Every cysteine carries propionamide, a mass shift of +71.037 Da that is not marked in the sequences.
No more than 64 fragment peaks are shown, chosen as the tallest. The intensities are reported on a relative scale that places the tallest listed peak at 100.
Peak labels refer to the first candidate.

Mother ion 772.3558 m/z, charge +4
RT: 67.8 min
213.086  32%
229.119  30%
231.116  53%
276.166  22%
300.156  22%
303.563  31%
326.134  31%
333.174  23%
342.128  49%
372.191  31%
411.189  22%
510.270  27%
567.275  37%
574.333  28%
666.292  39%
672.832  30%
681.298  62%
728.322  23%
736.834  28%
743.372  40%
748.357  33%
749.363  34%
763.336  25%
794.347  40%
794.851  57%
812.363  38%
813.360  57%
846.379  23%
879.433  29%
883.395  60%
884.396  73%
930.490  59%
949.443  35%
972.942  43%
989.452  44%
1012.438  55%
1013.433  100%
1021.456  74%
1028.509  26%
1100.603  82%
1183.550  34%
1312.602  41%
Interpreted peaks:
1021.456 → y17++
681.298 → y17+++
794.851 → y13++ isotope
1012.438 → y17-H2O++
342.128 → int PDE
989.452 → y17-CH4SO++
972.942 → y16++
794.347 → y13++
748.357 → b6+
229.119 → b2+
736.834 → y12++
510.270 → y4+
1028.509 → b9-NH3+
728.322 → y12-NH3++
276.166 → y2+
Top hit: LDEYLNSPLPDEIDENSM(ox)EDIKFSTR
Certainty: good
Mods: oxidation on M18; Monoisotopic mass: 3085.4074 Da; Share of listed intensity explained: 36%; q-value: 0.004; Organism: Bos taurus

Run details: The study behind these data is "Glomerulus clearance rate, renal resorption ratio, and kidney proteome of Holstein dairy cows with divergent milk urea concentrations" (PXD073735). The sample is from Bos taurus. Recorded for this sample: strain: German Holstein; material: kidney cortex and medulla; medium: total mixed ration, 15% crude protein. Protease used: trypsin. Measured on Q Exactive HF.